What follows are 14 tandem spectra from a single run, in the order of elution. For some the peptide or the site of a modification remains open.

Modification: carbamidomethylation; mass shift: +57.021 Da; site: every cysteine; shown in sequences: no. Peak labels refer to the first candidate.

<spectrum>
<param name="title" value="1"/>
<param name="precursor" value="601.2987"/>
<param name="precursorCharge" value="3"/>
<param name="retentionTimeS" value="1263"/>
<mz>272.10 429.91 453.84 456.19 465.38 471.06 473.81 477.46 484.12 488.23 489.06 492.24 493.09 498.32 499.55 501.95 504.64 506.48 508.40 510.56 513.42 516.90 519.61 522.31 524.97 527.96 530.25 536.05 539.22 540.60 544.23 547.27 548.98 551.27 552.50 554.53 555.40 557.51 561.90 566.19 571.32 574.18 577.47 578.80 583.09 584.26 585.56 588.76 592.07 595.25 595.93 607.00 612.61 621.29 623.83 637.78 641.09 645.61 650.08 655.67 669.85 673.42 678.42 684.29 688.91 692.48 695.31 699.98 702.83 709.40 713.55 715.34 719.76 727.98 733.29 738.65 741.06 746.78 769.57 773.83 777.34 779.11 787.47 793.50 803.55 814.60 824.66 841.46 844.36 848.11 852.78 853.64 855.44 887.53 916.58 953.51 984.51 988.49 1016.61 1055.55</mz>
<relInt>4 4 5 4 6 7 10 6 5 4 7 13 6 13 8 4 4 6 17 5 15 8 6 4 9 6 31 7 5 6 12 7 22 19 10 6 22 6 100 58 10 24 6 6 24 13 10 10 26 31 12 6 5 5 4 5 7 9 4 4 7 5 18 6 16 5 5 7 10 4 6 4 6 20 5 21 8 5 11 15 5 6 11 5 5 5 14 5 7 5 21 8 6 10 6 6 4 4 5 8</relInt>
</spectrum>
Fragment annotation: none
Peptide call: no reliable match
Precursor neutral mass: 1800.874 Da

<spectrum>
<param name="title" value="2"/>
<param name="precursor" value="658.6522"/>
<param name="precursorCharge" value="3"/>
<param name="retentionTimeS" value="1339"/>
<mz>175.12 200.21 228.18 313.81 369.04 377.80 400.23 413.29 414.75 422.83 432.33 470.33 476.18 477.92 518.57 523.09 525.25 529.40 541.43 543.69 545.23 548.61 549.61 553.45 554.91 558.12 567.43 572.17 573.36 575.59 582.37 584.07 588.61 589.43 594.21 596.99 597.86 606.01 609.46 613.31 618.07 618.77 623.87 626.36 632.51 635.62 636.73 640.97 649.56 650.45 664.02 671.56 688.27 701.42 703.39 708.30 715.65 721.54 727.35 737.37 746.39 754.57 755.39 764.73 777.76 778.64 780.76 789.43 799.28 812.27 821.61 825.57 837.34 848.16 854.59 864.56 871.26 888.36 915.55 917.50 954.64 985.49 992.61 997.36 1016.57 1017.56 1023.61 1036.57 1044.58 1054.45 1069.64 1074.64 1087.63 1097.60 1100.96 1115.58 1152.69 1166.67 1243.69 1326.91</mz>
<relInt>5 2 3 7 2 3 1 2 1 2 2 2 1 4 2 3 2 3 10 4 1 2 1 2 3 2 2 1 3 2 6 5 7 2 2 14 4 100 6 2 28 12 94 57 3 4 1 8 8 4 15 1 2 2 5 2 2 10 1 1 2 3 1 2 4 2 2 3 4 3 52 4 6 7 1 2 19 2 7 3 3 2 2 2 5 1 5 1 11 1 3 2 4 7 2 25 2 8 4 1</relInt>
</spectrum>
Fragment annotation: none
Peptide call: unknown
Precursor neutral mass: 1972.935 Da

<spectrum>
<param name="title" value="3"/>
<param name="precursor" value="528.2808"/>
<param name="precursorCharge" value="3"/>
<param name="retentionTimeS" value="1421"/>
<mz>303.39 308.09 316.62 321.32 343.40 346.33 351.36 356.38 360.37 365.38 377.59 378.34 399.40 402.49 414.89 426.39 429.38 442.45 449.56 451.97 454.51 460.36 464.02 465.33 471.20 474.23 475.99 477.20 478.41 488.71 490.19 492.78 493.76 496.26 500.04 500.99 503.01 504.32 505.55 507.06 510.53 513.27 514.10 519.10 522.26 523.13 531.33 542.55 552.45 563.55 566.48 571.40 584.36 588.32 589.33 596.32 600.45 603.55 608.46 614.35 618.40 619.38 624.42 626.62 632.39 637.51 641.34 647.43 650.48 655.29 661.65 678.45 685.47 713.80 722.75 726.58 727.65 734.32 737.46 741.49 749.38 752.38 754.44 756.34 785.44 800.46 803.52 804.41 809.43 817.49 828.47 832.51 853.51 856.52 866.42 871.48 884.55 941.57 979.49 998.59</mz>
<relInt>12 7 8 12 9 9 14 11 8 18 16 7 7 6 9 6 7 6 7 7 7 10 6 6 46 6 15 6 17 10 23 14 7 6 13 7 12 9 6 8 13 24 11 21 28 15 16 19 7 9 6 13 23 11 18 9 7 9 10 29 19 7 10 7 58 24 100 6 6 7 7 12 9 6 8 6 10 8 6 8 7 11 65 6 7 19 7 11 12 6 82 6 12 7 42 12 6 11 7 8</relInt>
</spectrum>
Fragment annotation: none
Peptide call: none found
Precursor neutral mass: 1581.821 Da

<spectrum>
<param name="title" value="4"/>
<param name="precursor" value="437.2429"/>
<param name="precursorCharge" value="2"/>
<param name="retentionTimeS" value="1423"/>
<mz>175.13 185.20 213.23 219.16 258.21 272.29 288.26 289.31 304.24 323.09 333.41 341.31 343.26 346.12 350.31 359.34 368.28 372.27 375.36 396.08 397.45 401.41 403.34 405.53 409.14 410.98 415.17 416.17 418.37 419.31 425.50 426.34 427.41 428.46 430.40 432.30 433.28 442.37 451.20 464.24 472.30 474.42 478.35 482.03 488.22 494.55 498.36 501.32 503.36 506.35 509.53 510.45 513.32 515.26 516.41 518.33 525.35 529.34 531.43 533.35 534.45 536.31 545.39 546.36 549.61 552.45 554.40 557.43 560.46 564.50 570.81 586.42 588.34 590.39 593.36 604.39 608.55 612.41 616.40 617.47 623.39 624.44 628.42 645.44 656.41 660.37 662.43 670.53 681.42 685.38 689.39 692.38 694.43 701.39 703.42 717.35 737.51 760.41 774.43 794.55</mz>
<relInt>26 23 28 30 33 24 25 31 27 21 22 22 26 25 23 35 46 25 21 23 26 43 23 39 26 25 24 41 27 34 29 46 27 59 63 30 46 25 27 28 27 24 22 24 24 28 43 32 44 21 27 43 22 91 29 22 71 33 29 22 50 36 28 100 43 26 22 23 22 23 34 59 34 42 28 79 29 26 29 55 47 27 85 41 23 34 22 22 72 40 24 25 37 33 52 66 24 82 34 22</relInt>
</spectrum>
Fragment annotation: none
Peptide call: none found
Precursor neutral mass: 872.471 Da

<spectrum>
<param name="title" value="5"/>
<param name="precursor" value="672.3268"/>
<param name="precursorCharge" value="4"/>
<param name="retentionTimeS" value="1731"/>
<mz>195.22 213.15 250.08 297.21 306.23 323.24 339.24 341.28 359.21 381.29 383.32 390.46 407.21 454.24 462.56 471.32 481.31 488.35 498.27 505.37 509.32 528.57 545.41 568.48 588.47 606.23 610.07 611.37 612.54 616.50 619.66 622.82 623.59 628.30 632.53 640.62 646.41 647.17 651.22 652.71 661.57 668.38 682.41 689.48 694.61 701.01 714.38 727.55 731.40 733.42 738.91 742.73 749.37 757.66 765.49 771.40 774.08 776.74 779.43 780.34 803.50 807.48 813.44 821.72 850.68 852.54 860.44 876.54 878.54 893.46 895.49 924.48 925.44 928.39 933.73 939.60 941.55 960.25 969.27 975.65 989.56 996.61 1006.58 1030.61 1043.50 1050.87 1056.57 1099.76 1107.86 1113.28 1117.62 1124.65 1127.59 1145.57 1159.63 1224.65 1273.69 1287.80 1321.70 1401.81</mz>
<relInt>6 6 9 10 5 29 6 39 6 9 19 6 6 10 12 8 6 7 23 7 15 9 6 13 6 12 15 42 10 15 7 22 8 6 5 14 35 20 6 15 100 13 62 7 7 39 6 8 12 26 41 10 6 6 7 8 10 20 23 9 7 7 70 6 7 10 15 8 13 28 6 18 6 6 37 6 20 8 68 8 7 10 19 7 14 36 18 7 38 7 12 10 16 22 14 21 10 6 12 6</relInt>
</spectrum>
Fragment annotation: none
Peptide call: unidentified
Precursor neutral mass: 2685.278 Da

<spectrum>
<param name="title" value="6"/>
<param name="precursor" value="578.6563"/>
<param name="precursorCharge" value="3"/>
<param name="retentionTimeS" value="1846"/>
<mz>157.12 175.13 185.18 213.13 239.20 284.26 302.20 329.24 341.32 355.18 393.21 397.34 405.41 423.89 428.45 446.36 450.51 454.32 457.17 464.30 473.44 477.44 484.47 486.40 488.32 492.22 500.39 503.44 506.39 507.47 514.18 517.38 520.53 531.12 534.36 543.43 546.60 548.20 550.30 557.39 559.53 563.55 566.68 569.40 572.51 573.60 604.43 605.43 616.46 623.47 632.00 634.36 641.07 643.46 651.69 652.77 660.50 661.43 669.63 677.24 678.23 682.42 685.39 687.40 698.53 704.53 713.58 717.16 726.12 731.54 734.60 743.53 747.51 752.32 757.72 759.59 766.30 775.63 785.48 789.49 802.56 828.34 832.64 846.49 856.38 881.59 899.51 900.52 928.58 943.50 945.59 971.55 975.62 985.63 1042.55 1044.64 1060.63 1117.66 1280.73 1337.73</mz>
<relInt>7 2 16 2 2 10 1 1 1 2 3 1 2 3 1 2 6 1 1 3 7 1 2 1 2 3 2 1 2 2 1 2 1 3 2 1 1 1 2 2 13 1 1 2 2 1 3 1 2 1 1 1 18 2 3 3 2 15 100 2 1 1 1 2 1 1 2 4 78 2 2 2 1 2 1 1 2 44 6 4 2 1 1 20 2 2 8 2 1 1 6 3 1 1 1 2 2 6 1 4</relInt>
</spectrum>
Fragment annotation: none
Peptide call: unknown
Precursor neutral mass: 1732.947 Da

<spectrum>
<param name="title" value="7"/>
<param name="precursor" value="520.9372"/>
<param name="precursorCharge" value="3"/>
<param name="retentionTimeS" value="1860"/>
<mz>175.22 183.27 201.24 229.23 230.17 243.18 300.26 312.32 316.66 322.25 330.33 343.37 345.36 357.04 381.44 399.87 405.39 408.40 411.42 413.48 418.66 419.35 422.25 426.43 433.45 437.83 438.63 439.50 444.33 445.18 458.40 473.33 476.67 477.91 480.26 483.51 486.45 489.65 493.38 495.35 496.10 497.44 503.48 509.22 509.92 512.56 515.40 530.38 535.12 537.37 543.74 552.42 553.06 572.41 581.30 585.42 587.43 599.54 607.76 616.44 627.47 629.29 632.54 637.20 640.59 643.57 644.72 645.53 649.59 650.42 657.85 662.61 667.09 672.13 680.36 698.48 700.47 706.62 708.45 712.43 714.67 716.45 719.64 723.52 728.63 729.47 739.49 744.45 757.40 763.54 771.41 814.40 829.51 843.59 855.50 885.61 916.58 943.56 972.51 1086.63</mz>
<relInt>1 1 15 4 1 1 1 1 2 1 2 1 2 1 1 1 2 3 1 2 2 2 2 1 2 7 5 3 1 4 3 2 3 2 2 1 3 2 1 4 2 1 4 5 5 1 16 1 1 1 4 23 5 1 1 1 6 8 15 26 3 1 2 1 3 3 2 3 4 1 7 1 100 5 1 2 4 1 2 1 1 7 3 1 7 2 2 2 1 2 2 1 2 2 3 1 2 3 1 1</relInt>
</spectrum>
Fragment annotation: {"y7(2+)": 437.83, "y8(2+) +D": 495.35, "y9(2+) +N": 552.42, "y10(2+) +Q": 616.44, "y11(2+) +T": 667.09, "b2 +DL": 229.23, "b4 +TQ": 458.40, "a2": 201.24, "y10-NH3(2+) or y10-H2O(2+)": 607.76}
Peptide call: DLTQNDLESLTRR
Match probability: 0.98
Calculated mass: 1559.7903 Da; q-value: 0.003; Precursor neutral mass: 1559.790 Da; Residues whose order the peaks leave open: D1-L2, L7-R13

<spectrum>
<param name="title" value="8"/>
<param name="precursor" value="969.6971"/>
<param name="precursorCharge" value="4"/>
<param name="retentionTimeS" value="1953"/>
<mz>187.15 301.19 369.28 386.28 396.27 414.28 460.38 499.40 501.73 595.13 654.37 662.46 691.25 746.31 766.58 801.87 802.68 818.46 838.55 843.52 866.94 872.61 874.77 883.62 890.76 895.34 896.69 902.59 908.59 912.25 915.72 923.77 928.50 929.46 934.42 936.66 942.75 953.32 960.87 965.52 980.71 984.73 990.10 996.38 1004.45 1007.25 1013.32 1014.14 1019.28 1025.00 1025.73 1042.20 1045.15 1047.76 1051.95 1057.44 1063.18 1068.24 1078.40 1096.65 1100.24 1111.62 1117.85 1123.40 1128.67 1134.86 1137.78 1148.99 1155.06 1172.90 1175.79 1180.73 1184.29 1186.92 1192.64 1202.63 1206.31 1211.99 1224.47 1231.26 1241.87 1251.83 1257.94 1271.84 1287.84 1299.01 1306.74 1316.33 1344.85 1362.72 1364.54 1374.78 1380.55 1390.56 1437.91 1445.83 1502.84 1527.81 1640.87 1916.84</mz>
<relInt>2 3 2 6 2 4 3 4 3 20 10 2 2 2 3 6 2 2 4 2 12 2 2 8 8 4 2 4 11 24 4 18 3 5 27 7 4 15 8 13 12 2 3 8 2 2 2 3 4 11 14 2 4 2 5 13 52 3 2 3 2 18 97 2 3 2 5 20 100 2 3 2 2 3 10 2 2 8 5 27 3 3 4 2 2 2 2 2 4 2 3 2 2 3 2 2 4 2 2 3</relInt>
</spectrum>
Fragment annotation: {"y4": 460.38, "y7 +SRD": 818.46, "y11(2+)": 595.13, "y14(2+) +NND": 766.58, "y15(2+) +A": 801.87, "y16(2+) +Y": 883.62, "y17(2+) +G": 912.25, "y18(2+) +H": 980.71, "y18(3+)": 654.37, "y19(2+) +E": 1045.15, "y21(2+) +MF": 1184.29, "y27(3+)": 1025.00, "y28(3+) +N": 1063.18, "y30(3+) +LY": 1155.06, "y31(3+) +I": 1192.64, "b2 +GE": 187.15, "b4 +GG": 301.19, "b5 +I": 414.28, "b13": 1362.72, "b15 +FM": 1640.87, "b17 +FE": 1916.84, "b20(2+) +HGY": 1137.78, "y30-H2O(3+)": 1148.99, "b5-H2O": 396.27, "y29-NH3(3+) or y29-H2O(3+)": 1111.62, "prec-H2O(4+)": 965.52}
Peptide call: GEGGILYNSEGERFMFEHGYANNDGELASRDVVSR
Match probability: 0.99
Calculated mass: 3874.7605 Da; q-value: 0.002; Precursor neutral mass: 3874.759 Da; Residues whose order the peaks leave open: G1-E2, L6-Y7, S9-R13, N22-D24, G25-A28, S29-D31, V32-R35

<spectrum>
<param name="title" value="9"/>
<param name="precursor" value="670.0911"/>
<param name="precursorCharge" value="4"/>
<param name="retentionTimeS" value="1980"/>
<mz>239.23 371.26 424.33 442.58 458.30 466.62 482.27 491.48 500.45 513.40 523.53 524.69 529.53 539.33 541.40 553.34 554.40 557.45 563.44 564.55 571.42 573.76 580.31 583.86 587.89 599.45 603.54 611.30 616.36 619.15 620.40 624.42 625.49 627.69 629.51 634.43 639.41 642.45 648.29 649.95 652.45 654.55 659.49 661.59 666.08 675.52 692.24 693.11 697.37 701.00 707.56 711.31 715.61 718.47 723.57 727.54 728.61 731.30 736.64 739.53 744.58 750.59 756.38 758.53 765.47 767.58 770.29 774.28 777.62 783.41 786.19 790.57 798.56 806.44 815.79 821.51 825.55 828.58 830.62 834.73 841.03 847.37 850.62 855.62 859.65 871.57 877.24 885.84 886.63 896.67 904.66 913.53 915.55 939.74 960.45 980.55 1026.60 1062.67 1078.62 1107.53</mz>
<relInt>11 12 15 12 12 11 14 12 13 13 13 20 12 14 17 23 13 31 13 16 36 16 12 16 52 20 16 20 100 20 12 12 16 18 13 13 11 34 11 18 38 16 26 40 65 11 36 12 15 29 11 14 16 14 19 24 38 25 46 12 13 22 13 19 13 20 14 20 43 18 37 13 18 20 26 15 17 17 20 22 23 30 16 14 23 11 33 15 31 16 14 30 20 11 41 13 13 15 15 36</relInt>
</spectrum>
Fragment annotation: {"y5": 629.51, "y8 +AAG": 828.58, "y12(2+)": 627.69, "y13(2+) +F": 701.00, "y14(2+) +A": 736.64, "y15(2+) +V": 786.19, "y16(2+) +F": 859.65, "y18(2+) +EL": 980.55, "b7": 847.37, "b7(2+)": 424.33, "b8 +L": 960.45, "b9 +F": 1107.53, "b15(2+)": 877.24}
Peptide call: SEDRTEELFVAFATRPAAGNRPSR
Match probability: 0.98
Calculated mass: 2676.3368 Da; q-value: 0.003; Precursor neutral mass: 2676.335 Da; Residues whose order the peaks leave open: S1-E6, A13-R15, A17-G19, N20-R24

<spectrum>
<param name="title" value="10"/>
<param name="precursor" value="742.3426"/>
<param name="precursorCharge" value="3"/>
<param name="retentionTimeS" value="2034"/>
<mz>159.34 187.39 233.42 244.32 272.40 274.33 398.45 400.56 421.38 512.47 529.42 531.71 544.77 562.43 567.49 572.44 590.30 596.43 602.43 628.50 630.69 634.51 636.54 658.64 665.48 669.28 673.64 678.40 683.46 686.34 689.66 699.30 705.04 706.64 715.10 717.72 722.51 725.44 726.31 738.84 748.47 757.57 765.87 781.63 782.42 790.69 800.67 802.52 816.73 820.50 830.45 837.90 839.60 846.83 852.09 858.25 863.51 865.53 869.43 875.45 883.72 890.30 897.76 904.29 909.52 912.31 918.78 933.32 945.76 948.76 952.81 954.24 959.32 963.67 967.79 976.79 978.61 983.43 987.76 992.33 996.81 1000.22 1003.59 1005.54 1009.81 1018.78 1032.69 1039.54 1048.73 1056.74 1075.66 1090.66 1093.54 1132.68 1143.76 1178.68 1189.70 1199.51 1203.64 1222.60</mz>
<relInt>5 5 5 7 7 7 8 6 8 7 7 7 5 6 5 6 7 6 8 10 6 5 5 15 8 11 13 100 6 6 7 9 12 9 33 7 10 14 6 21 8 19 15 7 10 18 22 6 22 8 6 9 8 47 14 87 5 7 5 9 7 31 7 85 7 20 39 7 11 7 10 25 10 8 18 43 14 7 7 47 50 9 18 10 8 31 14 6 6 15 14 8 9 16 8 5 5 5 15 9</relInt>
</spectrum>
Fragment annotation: {"y2 +PR": 272.40, "y4 +EK": 529.42, "y5 +V": 628.50, "y6 +E": 757.57, "y8 +FV": 1003.59, "y9 +E": 1132.68, "y10 +A": 1203.64, "y15(2+)": 912.31, "y16(2+) +E": 976.79, "y17(2+) +C": 1056.74, "y17(3+)": 705.04, "b2 +LC": 274.33, "b7": 875.45, "b9 +FA": 1093.54, "b10 +E": 1222.60, "b7-NH3": 858.25, "b15-H2O(2+)": 904.29, "y13(2+) or b13-H2O(2+)": 790.69}
Peptide call: LCEQDDNFAEFVEVEKPR
Match probability: 0.95
Calculated mass: 2224.0106 Da; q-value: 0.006; Precursor neutral mass: 2224.006 Da; Residues whose order the peaks leave open: Q4-N7, F11-V12, E15-K16, P17-R18

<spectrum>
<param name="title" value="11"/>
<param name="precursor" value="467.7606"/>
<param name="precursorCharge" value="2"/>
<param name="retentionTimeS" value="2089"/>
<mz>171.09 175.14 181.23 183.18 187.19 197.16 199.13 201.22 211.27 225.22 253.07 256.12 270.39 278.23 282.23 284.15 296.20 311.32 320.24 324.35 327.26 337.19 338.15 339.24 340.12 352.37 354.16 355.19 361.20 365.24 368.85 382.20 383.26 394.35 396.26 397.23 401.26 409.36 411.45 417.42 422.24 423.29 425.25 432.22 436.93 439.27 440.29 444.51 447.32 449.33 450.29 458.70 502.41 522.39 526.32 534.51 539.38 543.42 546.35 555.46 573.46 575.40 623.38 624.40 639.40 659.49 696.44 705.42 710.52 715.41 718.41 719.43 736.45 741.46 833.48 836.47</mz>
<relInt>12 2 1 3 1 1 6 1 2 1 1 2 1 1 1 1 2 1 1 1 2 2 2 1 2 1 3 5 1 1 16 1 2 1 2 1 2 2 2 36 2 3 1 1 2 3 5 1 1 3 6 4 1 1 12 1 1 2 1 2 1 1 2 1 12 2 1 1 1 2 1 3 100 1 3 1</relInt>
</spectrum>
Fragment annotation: {"y4": 526.32, "y5 +L": 639.40, "y6 +P": 736.45, "y6(2+)": 368.85, "y7 +P": 833.48, "y7(2+)": 417.42, "b2 +TP": 199.13, "y6-NH3": 719.43, "a2": 171.09, "prec-H2O(2+)": 458.70}
Peptide call: TPPLGFFR
Match probability: 0.85
Calculated mass: 933.5072 Da; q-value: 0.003; Precursor neutral mass: 933.507 Da; Residues whose order the peaks leave open: G5-R8

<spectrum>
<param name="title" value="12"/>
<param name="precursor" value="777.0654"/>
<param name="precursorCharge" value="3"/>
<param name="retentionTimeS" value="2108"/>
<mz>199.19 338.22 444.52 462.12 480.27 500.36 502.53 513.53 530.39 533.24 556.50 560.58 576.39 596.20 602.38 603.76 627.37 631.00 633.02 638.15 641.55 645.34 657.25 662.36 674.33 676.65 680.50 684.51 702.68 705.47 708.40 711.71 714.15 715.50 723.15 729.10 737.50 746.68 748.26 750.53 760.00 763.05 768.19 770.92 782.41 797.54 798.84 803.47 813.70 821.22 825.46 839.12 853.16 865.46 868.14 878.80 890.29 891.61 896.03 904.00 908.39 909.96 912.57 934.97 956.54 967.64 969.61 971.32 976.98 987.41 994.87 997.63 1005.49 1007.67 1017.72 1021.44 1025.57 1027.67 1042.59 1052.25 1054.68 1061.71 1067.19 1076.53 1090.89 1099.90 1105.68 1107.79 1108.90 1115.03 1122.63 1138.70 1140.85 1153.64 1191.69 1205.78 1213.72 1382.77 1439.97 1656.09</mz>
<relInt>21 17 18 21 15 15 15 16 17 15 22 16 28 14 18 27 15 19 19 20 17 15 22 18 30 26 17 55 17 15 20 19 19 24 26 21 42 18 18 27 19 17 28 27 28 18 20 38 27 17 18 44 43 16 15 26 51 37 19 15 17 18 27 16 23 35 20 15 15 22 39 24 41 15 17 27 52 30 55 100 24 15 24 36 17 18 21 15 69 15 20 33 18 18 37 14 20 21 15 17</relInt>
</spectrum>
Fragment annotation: {"y2 +YR": 338.22, "y4 +TH": 576.39, "y7 +GAV": 803.47, "y9 +DS": 1005.49, "y10 +A": 1076.53, "y11 +D": 1191.69, "y18(2+)": 994.87, "y19(2+) +D": 1052.25, "y20(2+) +L": 1108.90, "b6": 641.55, "b7 +R": 797.54, "b8 +D": 912.57, "b9 +L": 1025.57, "b9(2+)": 513.53, "b10 +I": 1138.70, "b11(2+) +D": 627.37, "a2": 199.19, "a9": 997.63}
Peptide call: ILDGLERDLIDADSGAVTHYR
Match probability: 0.99
Calculated mass: 2328.1710 Da; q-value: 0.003; Precursor neutral mass: 2328.174 Da; Residues whose order the peaks leave open: G4-E6, D13-S14, G15-V17, T18-H19, Y20-R21

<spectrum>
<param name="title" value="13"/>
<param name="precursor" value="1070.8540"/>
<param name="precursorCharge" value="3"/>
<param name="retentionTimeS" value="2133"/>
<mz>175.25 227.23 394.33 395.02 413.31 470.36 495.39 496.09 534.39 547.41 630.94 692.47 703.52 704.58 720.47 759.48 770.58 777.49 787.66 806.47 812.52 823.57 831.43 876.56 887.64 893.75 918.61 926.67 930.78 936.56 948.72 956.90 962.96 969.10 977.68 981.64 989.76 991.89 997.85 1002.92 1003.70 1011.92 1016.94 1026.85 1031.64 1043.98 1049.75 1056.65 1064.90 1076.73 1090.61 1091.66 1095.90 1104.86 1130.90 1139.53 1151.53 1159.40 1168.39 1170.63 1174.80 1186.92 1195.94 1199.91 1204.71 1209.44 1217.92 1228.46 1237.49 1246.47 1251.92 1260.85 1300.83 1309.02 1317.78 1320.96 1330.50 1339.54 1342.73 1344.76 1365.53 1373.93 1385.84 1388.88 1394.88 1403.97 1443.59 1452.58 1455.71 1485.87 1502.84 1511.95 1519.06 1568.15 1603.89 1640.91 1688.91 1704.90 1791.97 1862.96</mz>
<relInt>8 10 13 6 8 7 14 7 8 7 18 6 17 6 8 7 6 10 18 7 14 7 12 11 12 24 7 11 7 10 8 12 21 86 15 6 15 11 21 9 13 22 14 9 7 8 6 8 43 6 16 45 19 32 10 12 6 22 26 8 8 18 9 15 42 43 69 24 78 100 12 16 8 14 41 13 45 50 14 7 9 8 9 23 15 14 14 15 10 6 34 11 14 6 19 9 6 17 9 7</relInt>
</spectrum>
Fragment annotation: {"y1 +R": 175.25, "y6": 787.66, "y6(2+)": 394.33, "y8 +SD": 989.76, "y8(2+)": 495.39, "y10 +RD": 1260.85, "y10(2+)": 630.94, "y14": 1688.91, "y15(2+) +Y": 926.67, "y17(2+) +GL": 1011.92, "y21(2+)": 1217.92, "y21(3+)": 812.52, "y22(2+) +G": 1246.47, "y22(3+)": 831.43, "y23(2+) +W": 1339.54, "y24(2+) +E": 1403.97, "y24(3+)": 936.56, "y25(2+) +P": 1452.58, "y26(3+) +S": 997.85, "y27(3+) +G": 1016.94, "b5": 534.39, "b6 +W": 720.47, "b7 +G": 777.49, "b9 +PE": 1003.70, "b17(2+)": 918.61, "b27(2+)": 1519.06, "y6-NH3": 770.58, "y19-H2O(2+)": 1095.90, "y22-H2O(2+)": 1237.49, "y23-H2O(2+)": 1330.50, "y24-H2O(2+)": 1394.88, "y25-H2O(2+)": 1443.59, "b7-H2O": 759.48, "b25-H2O(2+)": 1388.88, "a6": 692.47, "y19(2+) or y9": 1104.86, "prec-H2O(3+)": 1064.90}
Peptide call: YGSPEWGPEGEGLYLVTDRDSDTLRLER
Match probability: 0.90
Calculated mass: 3209.5265 Da; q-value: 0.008; Precursor neutral mass: 3209.540 Da; Residues whose order the peaks leave open: P8-E9, G10-E11, G12-L13, L15-T17, R19-D20, S21-D22, T23-E27

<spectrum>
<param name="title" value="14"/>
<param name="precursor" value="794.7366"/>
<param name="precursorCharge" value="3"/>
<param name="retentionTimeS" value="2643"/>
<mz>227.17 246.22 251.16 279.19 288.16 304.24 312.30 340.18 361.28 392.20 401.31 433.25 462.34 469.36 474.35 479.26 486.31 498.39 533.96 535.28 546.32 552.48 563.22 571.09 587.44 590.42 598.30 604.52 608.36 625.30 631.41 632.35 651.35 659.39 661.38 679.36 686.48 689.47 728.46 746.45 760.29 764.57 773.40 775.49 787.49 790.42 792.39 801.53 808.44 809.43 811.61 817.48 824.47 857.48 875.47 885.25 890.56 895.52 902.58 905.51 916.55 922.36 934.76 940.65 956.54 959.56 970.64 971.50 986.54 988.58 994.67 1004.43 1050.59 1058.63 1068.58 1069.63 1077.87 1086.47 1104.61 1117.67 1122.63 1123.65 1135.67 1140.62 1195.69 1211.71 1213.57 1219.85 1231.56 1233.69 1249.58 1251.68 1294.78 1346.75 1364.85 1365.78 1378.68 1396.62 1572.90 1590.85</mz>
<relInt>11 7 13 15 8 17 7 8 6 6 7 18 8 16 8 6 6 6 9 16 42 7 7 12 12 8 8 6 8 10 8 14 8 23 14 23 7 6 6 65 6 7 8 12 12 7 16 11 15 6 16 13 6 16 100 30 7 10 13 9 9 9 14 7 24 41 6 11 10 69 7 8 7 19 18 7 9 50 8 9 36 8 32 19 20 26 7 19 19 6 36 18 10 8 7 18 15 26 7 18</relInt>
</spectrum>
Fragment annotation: {"y2 +VK": 246.22, "y3 +D": 361.28, "y4 +I": 474.35, "y5 +I": 587.44, "y6 +V": 686.48, "y7 +D": 801.53, "y7(2+)": 401.31, "y8 +T": 902.58, "y9 +G": 959.56, "y10 +Y": 1122.63, "y11 +E": 1251.68, "y12 +L": 1364.85, "y14 +PE": 1590.85, "b2 +DY": 279.19, "b3 +L": 392.20, "b4 +S": 479.26, "b5 +E": 608.36, "b6 +A": 679.36, "b7 +I": 792.39, "y10-H2O": 1104.61, "y11-H2O": 1233.69, "y12-H2O": 1346.75, "y14-H2O": 1572.90, "b6-H2O": 661.38, "a2": 251.16, "a6": 651.35, "y10+i": 1123.65}
Peptide call: DYLSEAIPELEYGTDVIIDVK
Match probability: 0.99
Calculated mass: 2381.1890 Da; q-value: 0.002; Precursor neutral mass: 2381.188 Da; Residues whose order the peaks leave open: D1-Y2, P8-E9, V20-K21

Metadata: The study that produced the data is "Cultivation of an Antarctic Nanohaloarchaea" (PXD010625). Sample conditions: run type: fraction series; organism: Candidatus Nanohaloarchaeum antarcticus with Halorubrum lacusprofundi (enrichment co-culture); material: cells (whole cell protein extract); extract: SDS-PAGE gel slice, in-gel trypsin digest; fraction: gel slice 52-95 kDa. The proteins were cleaved with trypsin. Measurements were performed with Orbitrap Fusion Lumos as the instrument. Fragment masses are of low resolution, good to about 0.5 m/z.